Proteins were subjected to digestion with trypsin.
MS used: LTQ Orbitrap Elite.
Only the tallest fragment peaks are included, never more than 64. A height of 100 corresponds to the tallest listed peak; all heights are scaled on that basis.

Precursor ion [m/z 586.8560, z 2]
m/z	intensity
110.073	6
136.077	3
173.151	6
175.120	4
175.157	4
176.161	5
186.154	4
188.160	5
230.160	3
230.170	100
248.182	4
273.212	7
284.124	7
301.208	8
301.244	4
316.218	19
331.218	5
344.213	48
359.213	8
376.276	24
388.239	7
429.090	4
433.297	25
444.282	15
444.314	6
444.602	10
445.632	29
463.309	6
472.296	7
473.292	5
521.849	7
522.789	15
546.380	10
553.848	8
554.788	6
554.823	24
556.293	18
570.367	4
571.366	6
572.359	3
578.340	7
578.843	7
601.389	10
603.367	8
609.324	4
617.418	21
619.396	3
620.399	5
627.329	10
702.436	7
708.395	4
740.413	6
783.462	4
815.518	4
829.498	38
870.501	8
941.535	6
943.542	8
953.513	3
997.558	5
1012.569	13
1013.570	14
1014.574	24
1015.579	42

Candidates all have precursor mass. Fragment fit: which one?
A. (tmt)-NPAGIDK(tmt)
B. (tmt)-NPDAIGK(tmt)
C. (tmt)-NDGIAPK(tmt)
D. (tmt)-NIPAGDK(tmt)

Result: B, (tmt)-NPDAIGK(tmt).

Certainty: 99%
Marked peaks:
230.170 → cleaved tag
284.124 → internal-PDA
316.218 → a1+
344.213 → b1+
376.276 → y1+
433.297 → y2+
546.380 → y3+
556.293 → b3+
578.340 → precursor-NH3++
578.843 → precursor-NH3++ M+1
609.324 → b4-H2O+
617.418 → y4+
627.329 → b4+
740.413 → b5+
829.498 → y6+